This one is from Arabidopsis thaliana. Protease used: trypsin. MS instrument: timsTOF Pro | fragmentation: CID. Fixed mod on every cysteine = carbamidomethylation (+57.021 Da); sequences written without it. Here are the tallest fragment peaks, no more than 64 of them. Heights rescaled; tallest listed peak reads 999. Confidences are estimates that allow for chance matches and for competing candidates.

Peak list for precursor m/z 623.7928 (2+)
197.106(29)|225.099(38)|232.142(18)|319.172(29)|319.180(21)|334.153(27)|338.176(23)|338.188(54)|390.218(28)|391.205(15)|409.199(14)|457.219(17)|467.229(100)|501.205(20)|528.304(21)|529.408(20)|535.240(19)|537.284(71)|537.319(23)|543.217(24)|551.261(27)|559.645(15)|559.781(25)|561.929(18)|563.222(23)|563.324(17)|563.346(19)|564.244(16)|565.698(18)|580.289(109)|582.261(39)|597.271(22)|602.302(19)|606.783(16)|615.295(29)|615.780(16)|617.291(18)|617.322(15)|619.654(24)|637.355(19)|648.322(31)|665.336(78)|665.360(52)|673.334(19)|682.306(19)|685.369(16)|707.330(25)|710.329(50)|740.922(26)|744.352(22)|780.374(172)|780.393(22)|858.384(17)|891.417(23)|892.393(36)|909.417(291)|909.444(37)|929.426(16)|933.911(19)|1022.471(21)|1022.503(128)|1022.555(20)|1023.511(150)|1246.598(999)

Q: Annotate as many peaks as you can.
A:
232.142: y2
319.172: y3
390.218: y4
537.284: y5
665.336: y6
780.374: y7
909.417: y8
1022.503: y9
580.289: y10(2+)
225.099: b2
338.188: b3
467.229: b4
582.261: b5
710.329: b6
648.322: y6-NH3
891.417: y8-H2O
892.393: y8-NH3
564.244: b5-H2O
197.106: a2
615.295: precursor-NH3(2+)
1246.598: precursor
1023.511: y9 13C

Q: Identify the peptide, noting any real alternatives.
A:
#1 SHIEDQFASGR (confidence 0.99)

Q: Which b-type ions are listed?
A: b2, b3, b4, b5 and b6.

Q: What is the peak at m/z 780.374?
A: m/z 780.374: y7, the last 7 residues (DQFASGR), charge 1+.

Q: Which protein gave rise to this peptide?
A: Small ribosomal subunit protein eS8z (RPS8A, Q93VG5), residues 171 to 181; the same sequence is also encoded elsewhere (other genes: 1).